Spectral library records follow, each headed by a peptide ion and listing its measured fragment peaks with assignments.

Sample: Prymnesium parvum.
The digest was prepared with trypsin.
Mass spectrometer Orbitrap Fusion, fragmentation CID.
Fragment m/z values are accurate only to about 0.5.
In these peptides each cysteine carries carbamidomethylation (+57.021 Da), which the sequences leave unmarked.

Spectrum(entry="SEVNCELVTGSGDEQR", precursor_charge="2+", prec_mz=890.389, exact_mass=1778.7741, msms={432.15: (55, "y_3"), 517.26: 39, 529.23: (39, "y_4-H2O"), 590.35: (47, "b_5"), 604.24: (257, "y_5"), 645.25: 43, 691.39: (131, "y_6"), 701.29: (60, "b_6-H2O"), 748.38: (477, "y_7"), 748.97: 36, 773.45: (64, "y_14-H2O 2+"), 774.26: 40, 775.50: 195, 782.35: (57, "y_14 2+"), 805.33: 36, 814.41: (40, "b_7-H2O"), 815.32: 37, 832.43: (133, "b_7"), 849.42: (999, "y_8"), 850.36: (37, "y_8 iso1"), 859.59: 37, 872.37: 174, 873.46: 86, 881.20: 51, 881.54: (51, "p-H2O 2+"), 913.42: (78, "b_8-H2O"), 914.59: 49, 931.39: (185, "b_8"), 931.71: 80, 948.49: (390, "y_9"), 1014.45: (60, "b_9-H2O"), 1032.53: (189, "b_9"), 1061.55: (162, "y_10"), 1062.01: 35, 1176.57: (114, "b_11"), 1190.40: 40, 1348.67: (37, "b_13"), 1350.39: 38, 1350.73: (47, "y_12"), 1464.68: (48, "y_13")})
Reliability: very strong